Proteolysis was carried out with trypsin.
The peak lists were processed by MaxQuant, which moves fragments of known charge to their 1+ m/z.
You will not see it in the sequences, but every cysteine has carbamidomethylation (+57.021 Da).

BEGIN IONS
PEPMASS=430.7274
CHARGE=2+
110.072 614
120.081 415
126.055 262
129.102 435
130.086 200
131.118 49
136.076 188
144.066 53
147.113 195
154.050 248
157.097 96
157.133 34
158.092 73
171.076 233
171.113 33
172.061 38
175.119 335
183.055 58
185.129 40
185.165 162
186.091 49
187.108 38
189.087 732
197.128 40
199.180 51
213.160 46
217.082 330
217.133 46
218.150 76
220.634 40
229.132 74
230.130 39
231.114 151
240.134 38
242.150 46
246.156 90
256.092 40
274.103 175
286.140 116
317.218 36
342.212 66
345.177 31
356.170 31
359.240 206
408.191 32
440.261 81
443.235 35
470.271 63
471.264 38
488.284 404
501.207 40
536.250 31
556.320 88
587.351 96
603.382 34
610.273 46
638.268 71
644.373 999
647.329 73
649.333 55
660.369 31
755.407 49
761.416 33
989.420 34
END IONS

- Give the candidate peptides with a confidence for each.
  {"SEGVELAR": "99%"}

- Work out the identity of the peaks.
  175.119: y1 +R
246.156: y2 +A
359.240: y3 +L
488.284: y4 +E
587.351: y5 +V
644.373: y6 +G
217.082: b2 +SE
274.103: b3 +G
158.092: y1-17
229.132: y2-17
342.212: y3-17
470.271: y4-18
755.407: y7-18
256.092: b3-18
189.087: a2
129.102: int GV-28
157.097: int GV
157.133: int LA-28
185.129: int LA
286.140: int EGV